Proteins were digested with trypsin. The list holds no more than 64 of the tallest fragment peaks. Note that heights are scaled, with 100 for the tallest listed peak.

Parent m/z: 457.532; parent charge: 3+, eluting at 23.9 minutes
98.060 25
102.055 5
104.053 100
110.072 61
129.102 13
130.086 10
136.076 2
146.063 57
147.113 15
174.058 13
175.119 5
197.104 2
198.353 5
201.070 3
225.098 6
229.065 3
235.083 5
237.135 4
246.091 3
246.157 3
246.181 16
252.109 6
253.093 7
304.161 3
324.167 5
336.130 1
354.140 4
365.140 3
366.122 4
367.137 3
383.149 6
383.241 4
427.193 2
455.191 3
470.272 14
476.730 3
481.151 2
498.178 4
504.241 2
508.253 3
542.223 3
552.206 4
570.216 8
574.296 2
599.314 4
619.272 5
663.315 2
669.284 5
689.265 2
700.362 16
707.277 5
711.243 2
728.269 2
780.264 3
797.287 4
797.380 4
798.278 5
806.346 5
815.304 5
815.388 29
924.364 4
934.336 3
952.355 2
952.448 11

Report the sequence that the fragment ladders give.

Precursor: m/z 457.532; charge: 3+; neutral mass: 1369.574 Da.

y ions, from the C-terminus, starting at water plus a proton (19.018):
y1 147.113: +128.095 = K
y2 246.181: +99.068 = V
y3 383.241: +137.060 = H
y4 470.272: +87.031 = S
y5 599.314: +129.042 = E
y6 700.362: +101.048 = T
y7 815.388: +115.026 = D
y8 952.448: +137.060 = H
Step from the last y ion to MH+: 418.13 = a gap that this step does not resolve

Combined: (418.13 Da)HDTESHVK. These steps give only the mass of each gap.

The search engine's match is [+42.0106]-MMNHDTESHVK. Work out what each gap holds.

The gap of 418.13 is [+42.0106]-MMN, calculated 418.134.
The peptide's calculated mass is 1369.575 Da.

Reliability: almost certain, 99%
Interpreted peaks: 102.055 -> immonium E, 104.053 -> immonium M, 110.072 -> immonium H, 129.102 -> y1-H2O, 130.086 -> y1-NH3, 146.063 -> a1, 147.113 -> y1, 174.058 -> b1, 197.104 -> SH-CO internal, 225.098 -> SH internal, 237.135 -> HV internal, 246.091 -> MN internal, 246.181 -> y2, 252.109 -> NH internal, 253.093 -> HD internal, 324.167 -> SHV internal, 336.130 -> HDT-H2O internal, 354.140 -> HDT internal, 367.137 -> NHD internal, 383.149 -> MNH internal, 383.241 -> y3, 455.191 -> TESH internal, 470.272 -> y4, 476.730 -> y8(2+), 498.178 -> MNHD internal, 599.314 -> y5, 700.362 -> y6, 797.380 -> y7-H2O, 815.388 -> y7, 952.448 -> y8